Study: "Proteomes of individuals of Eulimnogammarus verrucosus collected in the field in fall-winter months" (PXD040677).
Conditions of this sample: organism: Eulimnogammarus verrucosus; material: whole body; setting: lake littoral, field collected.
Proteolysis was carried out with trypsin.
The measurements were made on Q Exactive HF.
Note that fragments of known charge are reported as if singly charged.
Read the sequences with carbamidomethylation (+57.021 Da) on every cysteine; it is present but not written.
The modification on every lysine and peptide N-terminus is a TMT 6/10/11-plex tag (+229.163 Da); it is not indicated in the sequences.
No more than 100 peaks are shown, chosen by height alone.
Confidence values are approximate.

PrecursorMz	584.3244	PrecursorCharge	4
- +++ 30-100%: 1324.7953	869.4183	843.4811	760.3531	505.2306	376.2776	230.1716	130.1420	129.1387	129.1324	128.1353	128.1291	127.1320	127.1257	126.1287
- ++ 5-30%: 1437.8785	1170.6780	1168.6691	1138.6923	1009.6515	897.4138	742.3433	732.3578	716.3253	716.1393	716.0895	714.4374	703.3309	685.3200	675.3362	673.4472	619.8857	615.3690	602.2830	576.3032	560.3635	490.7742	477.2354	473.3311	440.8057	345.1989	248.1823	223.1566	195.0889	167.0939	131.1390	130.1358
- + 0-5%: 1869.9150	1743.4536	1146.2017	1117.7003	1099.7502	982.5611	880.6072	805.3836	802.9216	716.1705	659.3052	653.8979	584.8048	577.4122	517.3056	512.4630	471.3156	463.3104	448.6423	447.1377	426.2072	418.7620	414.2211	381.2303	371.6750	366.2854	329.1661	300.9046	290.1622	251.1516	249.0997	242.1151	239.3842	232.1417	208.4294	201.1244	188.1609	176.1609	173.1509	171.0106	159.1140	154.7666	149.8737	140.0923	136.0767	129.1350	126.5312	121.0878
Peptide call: DCPTGHLSVEEFKK
Estimated probability: 0.99
Other candidates: -
Chemical formula: C95[13C]12H171N22[15N]3O30S
Calculated monoisotopic mass: 2333.2658 Da
Mass error: +1.2 ppm
Bonds covered: 11 of 13
Stretches of unproven order: S8-V9, F12-K13
Annotation:
126.1287,reporter ion
127.1257,reporter ion
127.1320,reporter ion
128.1291,reporter ion
128.1353,reporter ion
129.1324,reporter ion
129.1350,reporter ion
129.1387,reporter ion
130.1358,reporter ion
130.1420,reporter ion
131.1390,reporter ion
167.0939,int. GH-CO
195.0889,int. GH
201.1244,int. LS
223.1566,int. HL-CO
230.1716,cleaved tag
251.1516,int. HL
345.1989,b1
376.2776,y1
440.8057,y3++
477.2354,a2
505.2306,b2
602.2830,b3
653.8979,y7-H2O++
675.3362,a4
685.3200,b4-H2O
703.3309,b4
732.3578,a5
742.3433,b5-H2O
760.3531,b5
869.4183,a6
880.6072,y3
897.4138,b6
1009.6515,y4
1138.6923,y5
1324.7953,y7
1437.8785,y8